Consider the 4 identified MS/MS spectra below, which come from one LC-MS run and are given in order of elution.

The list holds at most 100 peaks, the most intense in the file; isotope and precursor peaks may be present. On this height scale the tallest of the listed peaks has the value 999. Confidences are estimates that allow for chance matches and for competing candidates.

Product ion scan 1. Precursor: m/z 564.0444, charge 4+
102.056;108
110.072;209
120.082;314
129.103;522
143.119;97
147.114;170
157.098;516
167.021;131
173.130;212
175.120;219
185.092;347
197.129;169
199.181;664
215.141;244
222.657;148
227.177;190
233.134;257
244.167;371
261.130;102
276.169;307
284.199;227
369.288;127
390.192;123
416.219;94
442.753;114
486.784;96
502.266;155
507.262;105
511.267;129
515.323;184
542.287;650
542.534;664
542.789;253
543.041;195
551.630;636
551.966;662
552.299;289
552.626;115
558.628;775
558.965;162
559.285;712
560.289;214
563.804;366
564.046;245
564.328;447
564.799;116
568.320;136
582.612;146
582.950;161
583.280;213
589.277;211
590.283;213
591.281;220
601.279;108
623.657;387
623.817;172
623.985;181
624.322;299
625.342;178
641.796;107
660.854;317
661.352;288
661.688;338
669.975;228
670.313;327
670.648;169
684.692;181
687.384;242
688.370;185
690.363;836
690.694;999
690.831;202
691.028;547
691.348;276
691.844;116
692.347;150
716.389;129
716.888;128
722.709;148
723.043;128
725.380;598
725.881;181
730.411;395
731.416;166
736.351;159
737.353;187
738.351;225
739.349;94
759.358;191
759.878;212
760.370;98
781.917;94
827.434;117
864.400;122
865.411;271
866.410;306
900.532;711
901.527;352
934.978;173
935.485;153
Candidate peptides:
1. SPSLTDLRHPEWFKGPETR, probability 99%
PTMs: none
Chemical formula: C101H153N29O30
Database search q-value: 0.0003
Explained peaks: {"102.056": "imm. E", "110.072": "imm. H", "120.082": "imm. F", "157.098": "a2", "175.120": "y1", "185.092": "b2", "276.169": "y2", "416.219": "y10+++", "502.266": "y4", "542.287": "y18++++", "542.534": "y18++++ 13C", "542.789": "y18++++ 13C2", "543.041": "y18++++ 13C3", "551.630": "y13+++", "551.966": "y13+++ 13C", "552.299": "y13+++ 13C2", "559.285": "y5", "560.289": "y5 13C", "564.046": "p++++", "583.280": "b6-H2O", "601.279": "b6", "623.657": "y15+++", "623.817": "y10++", "623.985": "y15+++ 13C", "624.322": "y15+++ 13C2", "687.384": "y6", "690.363": "y17+++", "690.694": "y17+++ 13C", "691.028": "y17+++ 13C2", "722.709": "y18+++", "723.043": "y18+++ 13C", "934.978": "y15++", "935.485": "y15++ 13C"}

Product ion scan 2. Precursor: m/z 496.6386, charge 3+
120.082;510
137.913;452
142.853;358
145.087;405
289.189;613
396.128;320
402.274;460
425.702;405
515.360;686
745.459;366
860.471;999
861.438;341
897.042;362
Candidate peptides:
1. FTRLLNDLILAAK, probability 90%
PTMs: none
Chemical formula: C69H118N18O18
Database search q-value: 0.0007
Explained peaks: {"120.082": "imm. F", "289.189": "y3", "402.274": "y4", "515.360": "y5", "860.471": "b7"}

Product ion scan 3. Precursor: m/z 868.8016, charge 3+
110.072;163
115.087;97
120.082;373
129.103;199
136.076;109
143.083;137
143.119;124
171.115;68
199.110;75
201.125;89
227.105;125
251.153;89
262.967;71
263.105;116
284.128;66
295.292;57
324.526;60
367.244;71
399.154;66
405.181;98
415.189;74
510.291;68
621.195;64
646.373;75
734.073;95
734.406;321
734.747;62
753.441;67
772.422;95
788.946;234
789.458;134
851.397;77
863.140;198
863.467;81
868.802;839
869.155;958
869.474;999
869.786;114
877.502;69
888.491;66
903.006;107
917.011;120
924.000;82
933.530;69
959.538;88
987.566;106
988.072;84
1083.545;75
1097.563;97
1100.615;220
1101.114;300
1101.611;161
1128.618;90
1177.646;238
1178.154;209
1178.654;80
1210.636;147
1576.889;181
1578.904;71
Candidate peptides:
1. AAFDPEGILNPGVILNDDKEVHLK, probability 90%
PTMs: none
Chemical formula: C117H186N30O37
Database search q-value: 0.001
Explained peaks: {"110.072": "imm. H", "115.087": "a2", "120.082": "imm. F", "129.103": "y1-H2O", "143.083": "b2", "284.128": "PEG internal", "399.154": "DPEG internal", "405.181": "b4", "772.422": "y21+++", "788.946": "y14++", "868.802": "p+++", "987.566": "y18++", "988.072": "y18++ 13C", "1097.563": "y9", "1100.615": "y20++", "1101.114": "y20++ 13C", "1101.611": "y20++ 13C2", "1576.889": "y14"}

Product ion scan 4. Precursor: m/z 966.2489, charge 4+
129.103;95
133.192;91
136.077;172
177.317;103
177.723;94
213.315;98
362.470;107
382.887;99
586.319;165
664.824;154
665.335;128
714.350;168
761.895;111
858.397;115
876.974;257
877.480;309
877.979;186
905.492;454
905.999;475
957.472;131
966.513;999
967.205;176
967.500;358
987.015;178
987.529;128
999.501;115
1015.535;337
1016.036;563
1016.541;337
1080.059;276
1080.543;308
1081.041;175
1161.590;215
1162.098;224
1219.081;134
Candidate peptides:
1. KGTGELAGENLEEVLYEGYGPGGVAILVEAATDNRNR, probability 90%
PTMs: none
Chemical formula: C166H265N47O59
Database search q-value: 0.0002
Explained peaks: {"136.077": "imm. Y", "586.319": "b6", "664.824": "b13++", "714.350": "b14++", "761.895": "b15-H2O++", "876.974": "y17++", "877.480": "y17++ 13C", "877.979": "y17++ 13C2", "905.492": "y18++", "905.999": "y18++ 13C", "957.472": "b10", "987.015": "y19++", "1015.535": "y20++", "1016.036": "y20++ 13C", "1016.541": "y20++ 13C2", "1080.059": "y21++", "1161.590": "y22++", "1162.098": "y22++ 13C"}

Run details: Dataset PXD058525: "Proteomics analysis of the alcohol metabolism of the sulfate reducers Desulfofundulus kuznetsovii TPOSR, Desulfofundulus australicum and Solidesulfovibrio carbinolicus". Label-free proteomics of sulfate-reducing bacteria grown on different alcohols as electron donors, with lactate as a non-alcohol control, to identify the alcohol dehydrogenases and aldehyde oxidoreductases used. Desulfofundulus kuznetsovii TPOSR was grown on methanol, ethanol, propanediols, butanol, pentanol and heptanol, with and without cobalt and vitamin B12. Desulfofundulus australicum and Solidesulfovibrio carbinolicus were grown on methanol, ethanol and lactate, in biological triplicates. The sample: material: cells; genotype: wild type; treatment: electron donor: ethanol; dose: 20 mM; medium: sulfate basal medium with cobalt and vitamin B12; time: mid-exponential phase. Cleavage enzyme: trypsin. Acquisition details: instrument Orbitrap Exploris 480, fragmentation HCD.